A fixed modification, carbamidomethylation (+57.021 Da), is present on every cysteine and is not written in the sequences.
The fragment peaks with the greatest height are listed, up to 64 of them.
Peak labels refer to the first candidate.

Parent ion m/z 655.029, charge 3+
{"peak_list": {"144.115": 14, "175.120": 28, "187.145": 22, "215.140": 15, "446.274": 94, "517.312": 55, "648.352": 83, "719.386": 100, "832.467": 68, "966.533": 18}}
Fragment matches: 719.386 = y_7, 446.274 = y_4, 648.352 = y_6, 832.467 = y_8, 517.312 = y_5, 175.120 = y_1, 187.145 = int. LT-CO, 966.533 = b_10-H2O, 215.140 = int. LT
Leading candidate: KLEDGVAVATFLAMAGLTR (0.90)
Modified residues: none
Calculated monoisotopic mass: 1962.0608 Da
Intensity explained: 97%
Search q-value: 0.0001
Neutral mass: 1962.065 Da
Order not shown by the fragments: K1-F11, G16-T18

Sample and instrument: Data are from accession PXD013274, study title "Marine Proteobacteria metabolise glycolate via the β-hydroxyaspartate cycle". The origin of the sample is Paracoccus denitrificans PD1222. Sample details: strain: PD1222; material: cells; time: mid-exponential phase; extract: SDS lysate, tryptic peptides (SP3). Digestion: trypsin. Analysis was carried out on Q Exactive.